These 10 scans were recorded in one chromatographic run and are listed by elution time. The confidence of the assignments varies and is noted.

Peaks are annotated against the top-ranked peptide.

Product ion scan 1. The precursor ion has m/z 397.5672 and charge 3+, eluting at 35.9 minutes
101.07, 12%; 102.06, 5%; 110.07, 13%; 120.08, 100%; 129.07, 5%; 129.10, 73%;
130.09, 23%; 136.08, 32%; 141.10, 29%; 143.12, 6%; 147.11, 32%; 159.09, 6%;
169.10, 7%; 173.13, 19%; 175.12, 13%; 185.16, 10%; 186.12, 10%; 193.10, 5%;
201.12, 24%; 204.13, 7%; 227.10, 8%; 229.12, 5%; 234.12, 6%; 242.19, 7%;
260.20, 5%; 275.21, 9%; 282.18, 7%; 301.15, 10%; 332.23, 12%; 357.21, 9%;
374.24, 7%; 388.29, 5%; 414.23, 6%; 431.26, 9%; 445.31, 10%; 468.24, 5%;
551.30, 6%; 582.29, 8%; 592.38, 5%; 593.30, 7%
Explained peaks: {"147.11": "y1", "332.23": "y2", "445.31": "y3", "592.38": "y4", "357.21": "b3", "129.10": "y1-H2O", "130.09": "y1-NH3", "227.10": "b2-NH3", "468.24": "b4-NH3", "582.29": "b5-NH3", "101.07": "imm(Q)", "120.08": "imm(F)"}
Suggested sequence: KDLQNFLK[Carbamidomethyl]K
Reliability: possible
Other contenders: K[Carbamidomethyl]DLQNFLKK, unlikely
Positional isomers that this scan does not fully resolve.

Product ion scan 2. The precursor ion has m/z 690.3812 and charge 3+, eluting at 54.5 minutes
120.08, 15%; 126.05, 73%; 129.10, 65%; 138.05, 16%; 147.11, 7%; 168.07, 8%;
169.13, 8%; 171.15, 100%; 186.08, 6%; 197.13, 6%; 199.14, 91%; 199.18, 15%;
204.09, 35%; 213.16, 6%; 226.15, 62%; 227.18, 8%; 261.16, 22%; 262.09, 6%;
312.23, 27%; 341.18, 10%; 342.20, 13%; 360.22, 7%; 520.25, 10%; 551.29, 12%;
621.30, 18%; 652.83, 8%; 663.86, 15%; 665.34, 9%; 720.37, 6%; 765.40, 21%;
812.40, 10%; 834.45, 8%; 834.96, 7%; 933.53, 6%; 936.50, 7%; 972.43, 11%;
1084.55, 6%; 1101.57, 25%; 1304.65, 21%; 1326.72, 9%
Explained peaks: {"147.11": "y1", "261.16": "y2", "360.22": "y3", "520.25": "y4", "621.30": "y5", "720.37": "y6", "1304.65": "y10", "652.83": "y10++", "765.40": "y12++", "199.14": "b2", "312.23": "b3", "129.10": "y1-H2O", "171.15": "a2", "169.13": "int(PV-CO)", "197.13": "int(PV)", "199.18": "int(LL-CO)", "213.16": "int(VL)", "226.15": "int(PK)", "227.18": "int(LL)", "262.09": "int(TC[Carbamidomethyl])", "341.18": "int(DPK)", "342.20": "int(LLD)"}
Suggested sequence: VVLLDPKPVAN[HexNAc]VTC[Carbamidomethyl]VNK
Reliability: likely
Other contenders: none found

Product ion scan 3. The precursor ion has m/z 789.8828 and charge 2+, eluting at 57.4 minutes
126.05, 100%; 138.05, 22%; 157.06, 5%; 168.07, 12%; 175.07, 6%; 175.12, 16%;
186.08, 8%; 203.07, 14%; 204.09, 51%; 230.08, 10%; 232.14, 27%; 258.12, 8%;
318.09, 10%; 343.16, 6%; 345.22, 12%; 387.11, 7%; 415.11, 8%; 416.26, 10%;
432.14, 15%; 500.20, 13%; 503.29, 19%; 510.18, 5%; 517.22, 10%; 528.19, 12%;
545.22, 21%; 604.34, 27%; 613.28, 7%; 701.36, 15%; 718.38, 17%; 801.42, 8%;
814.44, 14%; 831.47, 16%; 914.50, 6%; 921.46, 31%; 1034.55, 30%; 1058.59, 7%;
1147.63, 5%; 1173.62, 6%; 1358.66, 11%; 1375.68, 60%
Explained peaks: {"175.12": "y1", "232.14": "y2", "345.22": "y3", "416.26": "y4", "503.29": "y5", "604.34": "y6", "921.46": "y7", "1034.55": "y8", "1147.63": "y9", "203.07": "b2", "318.09": "b3", "432.14": "b4", "545.22": "b5", "415.11": "b4-NH3", "528.19": "b5-NH3", "175.07": "a2", "517.22": "a5", "343.16": "int(DNL)"}
Suggested sequence: SDDNLLN[HexNAc]TSALGR
Reliability: likely
Other contenders: none found

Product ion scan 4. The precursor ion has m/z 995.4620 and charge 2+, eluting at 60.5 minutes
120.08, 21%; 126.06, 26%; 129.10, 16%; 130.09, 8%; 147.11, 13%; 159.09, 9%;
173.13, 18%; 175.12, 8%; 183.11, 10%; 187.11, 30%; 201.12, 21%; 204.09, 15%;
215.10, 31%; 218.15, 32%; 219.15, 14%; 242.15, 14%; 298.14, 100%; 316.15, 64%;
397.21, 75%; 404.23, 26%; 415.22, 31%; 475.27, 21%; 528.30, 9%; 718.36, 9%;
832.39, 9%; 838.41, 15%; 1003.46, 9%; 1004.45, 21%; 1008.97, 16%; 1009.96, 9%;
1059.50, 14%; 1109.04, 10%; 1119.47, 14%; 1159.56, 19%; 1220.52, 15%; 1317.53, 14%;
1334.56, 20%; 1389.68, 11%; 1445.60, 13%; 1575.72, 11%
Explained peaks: {"147.11": "y1", "218.15": "y2", "404.23": "y3", "475.27": "y4", "718.36": "y6", "832.39": "y7", "1004.45": "y9", "1119.47": "y10", "1220.52": "y11", "1334.56": "y12", "215.10": "b2", "316.15": "b3", "415.22": "b4", "528.30": "b5", "129.10": "y1-H2O", "130.09": "y1-NH3", "201.12": "y2-NH3", "1317.53": "y12-NH3", "1445.60": "y13-NH3", "298.14": "b3-H2O", "397.21": "b4-H2O", "187.11": "a2", "242.15": "int(LQ)", "159.09": "imm(W)"}
Suggested sequence: DVTVLQNTDGN[Deamidated]NNEAWAK
Reliability: probable
Other contenders: none found

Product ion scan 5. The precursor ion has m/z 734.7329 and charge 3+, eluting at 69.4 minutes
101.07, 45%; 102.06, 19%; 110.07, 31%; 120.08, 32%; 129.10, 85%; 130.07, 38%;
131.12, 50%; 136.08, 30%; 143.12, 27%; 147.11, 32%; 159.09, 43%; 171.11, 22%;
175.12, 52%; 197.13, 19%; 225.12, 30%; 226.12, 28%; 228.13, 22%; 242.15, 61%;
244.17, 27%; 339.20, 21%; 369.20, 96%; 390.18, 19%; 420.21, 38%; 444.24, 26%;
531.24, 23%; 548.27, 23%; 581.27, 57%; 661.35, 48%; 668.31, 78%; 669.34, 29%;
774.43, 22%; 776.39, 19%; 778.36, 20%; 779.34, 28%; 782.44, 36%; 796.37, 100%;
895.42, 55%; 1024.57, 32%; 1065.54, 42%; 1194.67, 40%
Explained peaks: {"175.12": "y1", "369.20": "y3", "581.27": "y5", "668.31": "y6", "796.37": "y7", "1065.54": "y10", "444.24": "b4", "782.44": "b7", "1024.57": "b9", "1194.67": "b11", "778.36": "y7-H2O", "779.34": "y7-NH3", "390.18": "y7-NH3++", "143.12": "int(LG-CO)", "171.11": "int(LG)", "226.12": "int(PQ)", "228.13": "int(VQ)", "242.15": "int(QL)", "339.20": "int(PQL)", "101.07": "imm(Q)", "102.06": "imm(E)", "110.07": "imm(H)"}
Suggested sequence: KVTDPQLLELGLVQSPDGHR
Reliability: confident
Other contenders: none found

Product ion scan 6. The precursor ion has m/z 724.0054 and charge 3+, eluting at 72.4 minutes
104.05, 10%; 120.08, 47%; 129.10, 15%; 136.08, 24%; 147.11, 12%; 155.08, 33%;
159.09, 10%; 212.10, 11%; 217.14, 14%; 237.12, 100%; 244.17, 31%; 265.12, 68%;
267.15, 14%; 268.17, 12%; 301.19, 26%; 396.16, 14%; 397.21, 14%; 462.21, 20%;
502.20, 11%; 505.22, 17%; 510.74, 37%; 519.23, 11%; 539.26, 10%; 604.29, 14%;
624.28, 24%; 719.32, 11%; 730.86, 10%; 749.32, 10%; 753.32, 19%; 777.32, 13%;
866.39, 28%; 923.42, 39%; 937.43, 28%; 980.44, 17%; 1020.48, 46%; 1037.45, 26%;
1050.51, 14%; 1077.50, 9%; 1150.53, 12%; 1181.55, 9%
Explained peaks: {"147.11": "y1", "244.17": "y2", "624.28": "y5", "753.32": "y6", "923.42": "y8", "1020.48": "y9", "510.74": "y9++", "212.10": "b2", "1037.45": "b9", "519.23": "b9++", "1150.53": "b10", "129.10": "y1-H2O", "268.17": "int(LPG)", "397.21": "int(PGLE)", "136.08": "imm(Y)"}
Suggested sequence: NPSGH[Carbamidomethyl]C[Carbamidomethyl]LVDLPGLEGC[Carbamidomethyl]YPK
Reliability: possible
Other contenders: none found

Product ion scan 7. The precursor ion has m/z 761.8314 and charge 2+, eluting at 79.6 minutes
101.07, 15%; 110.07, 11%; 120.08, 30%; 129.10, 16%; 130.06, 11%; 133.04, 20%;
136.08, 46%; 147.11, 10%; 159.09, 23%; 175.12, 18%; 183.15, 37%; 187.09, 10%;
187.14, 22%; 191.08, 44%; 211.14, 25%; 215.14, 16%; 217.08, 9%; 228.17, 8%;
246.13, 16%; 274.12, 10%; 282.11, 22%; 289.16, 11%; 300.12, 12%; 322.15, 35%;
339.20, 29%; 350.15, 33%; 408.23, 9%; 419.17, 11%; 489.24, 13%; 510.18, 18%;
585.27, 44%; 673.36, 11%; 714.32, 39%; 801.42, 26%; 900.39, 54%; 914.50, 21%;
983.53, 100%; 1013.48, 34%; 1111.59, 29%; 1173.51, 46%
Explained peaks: {"175.12": "y1", "585.27": "y6", "714.32": "y7", "900.39": "y8", "1013.48": "y9", "1173.51": "y10", "350.15": "b2", "510.18": "b3", "322.15": "a2", "101.07": "imm(Q)", "133.04": "imm(C(cam))", "136.08": "imm(Y)", "159.09": "imm(W)"}
Suggested sequence: YWC[Carbamidomethyl]LWEGAQN[Ammonia-loss]GR
Reliability: possible
Other contenders: YWC[Carbamidomethyl]LWEGAQ[Ammonia-loss]NGR, unlikely
Positional isomers that this scan does not fully resolve.

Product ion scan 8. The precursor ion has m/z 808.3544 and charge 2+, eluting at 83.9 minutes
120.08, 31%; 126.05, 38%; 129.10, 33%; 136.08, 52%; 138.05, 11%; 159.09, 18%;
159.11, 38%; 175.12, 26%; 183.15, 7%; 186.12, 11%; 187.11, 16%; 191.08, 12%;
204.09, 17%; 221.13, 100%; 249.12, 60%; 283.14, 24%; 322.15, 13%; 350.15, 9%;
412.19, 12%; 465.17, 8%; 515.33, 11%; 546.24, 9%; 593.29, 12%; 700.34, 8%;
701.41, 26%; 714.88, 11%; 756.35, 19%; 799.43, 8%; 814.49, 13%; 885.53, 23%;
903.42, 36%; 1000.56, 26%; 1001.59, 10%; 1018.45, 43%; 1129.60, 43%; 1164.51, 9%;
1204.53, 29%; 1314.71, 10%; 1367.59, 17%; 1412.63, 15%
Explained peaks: {"175.12": "y1", "593.29": "y3", "756.35": "y4", "903.42": "y5", "1018.45": "y6", "1204.53": "y7", "1367.59": "y8", "249.12": "b2", "412.19": "b3", "221.13": "a2", "322.15": "int(YW-CO)", "350.15": "int(YW)", "465.17": "int(YWD)", "120.08": "imm(F)", "136.08": "imm(Y)", "159.09": "imm(W)"}
Suggested sequence: TFYWDFYTN[HexNAc]R
Reliability: likely
Other contenders: TFYWDFYT[HexNAc]NR, unlikely
Positional isomers that this scan does not fully resolve.

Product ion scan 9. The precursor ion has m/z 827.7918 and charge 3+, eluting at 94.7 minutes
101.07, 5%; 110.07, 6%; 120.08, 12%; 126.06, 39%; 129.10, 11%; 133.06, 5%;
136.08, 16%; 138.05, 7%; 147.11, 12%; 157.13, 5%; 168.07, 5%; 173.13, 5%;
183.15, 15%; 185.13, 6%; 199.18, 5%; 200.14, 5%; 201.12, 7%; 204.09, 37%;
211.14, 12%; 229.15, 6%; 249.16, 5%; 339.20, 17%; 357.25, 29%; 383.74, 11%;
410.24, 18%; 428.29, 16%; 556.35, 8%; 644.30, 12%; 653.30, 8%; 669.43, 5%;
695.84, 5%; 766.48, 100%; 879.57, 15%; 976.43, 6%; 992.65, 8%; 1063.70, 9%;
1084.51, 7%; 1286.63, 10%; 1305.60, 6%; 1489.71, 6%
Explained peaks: {"147.11": "y1", "357.25": "y3", "428.29": "y4", "556.35": "y5", "669.43": "y6", "766.48": "y7", "383.74": "y7++", "879.57": "y8", "992.65": "y9", "976.43": "b7", "1305.60": "b10", "653.30": "b10++", "1489.71": "b12", "129.10": "y1-H2O", "644.30": "b10-H2O++", "249.16": "a2", "157.13": "int(AL-CO)", "173.13": "int(SL-CO)", "183.15": "int(IP-CO)", "185.13": "int(AL)", "201.12": "int(SL)", "211.14": "int(IP)", "339.20": "int(PLQ)", "410.24": "int(PLQA)", "101.07": "imm(Q)", "110.07": "imm(H)", "136.08": "imm(Y)"}
Suggested sequence: IYSN[HexNAc]HSALESLALIPLQAPLK
Reliability: possible
Other contenders: IYSNHS[HexNAc]ALESLALIPLQAPLK, unlikely; IYS[HexNAc]NHSALESLALIPLQAPLK, unlikely
Positional isomers that this scan does not fully resolve.

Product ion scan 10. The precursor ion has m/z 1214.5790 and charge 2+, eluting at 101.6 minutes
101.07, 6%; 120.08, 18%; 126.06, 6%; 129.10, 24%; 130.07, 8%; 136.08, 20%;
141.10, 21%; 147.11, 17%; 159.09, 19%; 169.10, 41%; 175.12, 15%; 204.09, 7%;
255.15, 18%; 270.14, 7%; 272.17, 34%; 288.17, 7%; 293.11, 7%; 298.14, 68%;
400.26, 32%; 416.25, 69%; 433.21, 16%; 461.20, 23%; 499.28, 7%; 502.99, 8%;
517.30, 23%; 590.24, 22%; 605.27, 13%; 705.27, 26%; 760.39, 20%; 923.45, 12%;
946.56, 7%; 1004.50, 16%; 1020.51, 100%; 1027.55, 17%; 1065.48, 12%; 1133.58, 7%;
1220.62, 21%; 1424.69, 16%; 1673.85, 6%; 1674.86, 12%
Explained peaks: {"147.11": "y1", "416.25": "y4", "517.30": "y5", "760.39": "y7", "923.45": "y8", "1020.51": "y9", "1133.58": "y10", "1220.62": "y11", "1424.69": "y13", "129.10": "y1-H2O", "499.28": "y5-H2O", "272.17": "a2", "141.10": "int(PA-CO)", "169.10": "int(PA)", "461.20": "int(PAEY)", "120.08": "imm(F)", "136.08": "imm(Y)", "159.09": "imm(W)"}
Suggested sequence: WLPAEYEDGFSLPYGWTP[Oxidation]GVK
Reliability: possible
Other contenders: none found

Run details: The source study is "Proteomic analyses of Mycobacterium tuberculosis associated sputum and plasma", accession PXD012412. Species listed for the study: Mycobacterium tuberculosis and Homo sapiens. Recorded for this sample: extract: FASP tryptic digest. The peptides result from digestion with trypsin. MS2 spectra: HCD, acquired on Q Exactive.